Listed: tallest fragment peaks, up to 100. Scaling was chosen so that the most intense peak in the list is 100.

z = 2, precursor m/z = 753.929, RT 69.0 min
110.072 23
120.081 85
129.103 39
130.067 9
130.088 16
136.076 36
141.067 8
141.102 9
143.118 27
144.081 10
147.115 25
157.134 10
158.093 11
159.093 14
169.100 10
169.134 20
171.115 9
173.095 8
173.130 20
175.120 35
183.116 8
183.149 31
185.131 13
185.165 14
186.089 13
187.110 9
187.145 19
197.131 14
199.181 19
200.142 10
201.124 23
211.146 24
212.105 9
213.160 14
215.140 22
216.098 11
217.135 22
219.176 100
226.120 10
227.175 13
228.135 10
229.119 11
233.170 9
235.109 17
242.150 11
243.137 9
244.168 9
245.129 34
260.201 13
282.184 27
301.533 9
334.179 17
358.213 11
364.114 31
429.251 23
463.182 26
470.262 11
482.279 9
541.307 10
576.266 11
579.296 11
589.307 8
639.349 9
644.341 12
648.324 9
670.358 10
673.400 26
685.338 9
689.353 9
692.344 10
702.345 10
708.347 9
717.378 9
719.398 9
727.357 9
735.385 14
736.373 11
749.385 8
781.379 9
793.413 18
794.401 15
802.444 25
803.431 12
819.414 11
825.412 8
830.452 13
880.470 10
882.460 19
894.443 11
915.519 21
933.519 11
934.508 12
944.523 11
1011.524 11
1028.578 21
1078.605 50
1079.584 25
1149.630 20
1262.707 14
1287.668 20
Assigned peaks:
ion	m/z
y1 +K	147.115
y2 +L	260.201
y7	719.398
y8 +Y	882.460
y10 +PV	1078.605
y11 +A	1149.630
y12 +I	1262.707
b2 +FP	245.129
b3 +I	358.213
b4 +A	429.251
y1-H2O	129.103
y1-NH3	130.088
y9-H2O 2+	482.279
a2	217.135
internal-PIA	282.184
internal-VYA	334.179
imm(F)	120.081
imm(Y)	136.076
Call: FPIAPVYAASMVLK (0.99)
PTMs: none | Chemical formula: C73H115N15O17S | Calculated mass: 1505.8316 Da | Intensity explained: 28% | Bond coverage: 7 of 13 | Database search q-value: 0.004 | Species: Homo sapiens | Precursor neutral mass: 1505.843 Da | Specificity: one end was not made by the enzyme | Order taken from the database: F1-P2, P5-V6, A8-V12

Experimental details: Taxon: Homo sapiens. Pediatric focal segmental glomerulosclerosis patients were compared by steroid response to find proteins and pathways linked to steroid resistance. Formalin-fixed paraffin-embedded renal biopsies from steroid-sensitive and steroid-resistant patients were profiled by label-free LC-MS/MS proteomics. Experimental condition: material: kidney biopsy, formalin-fixed paraffin-embedded; clinical group: focal segmental glomerulosclerosis (children). The proteins were cleaved with trypsin. Tandem mass spectra were obtained on Q Exactive HF by means of HCD fragmentation.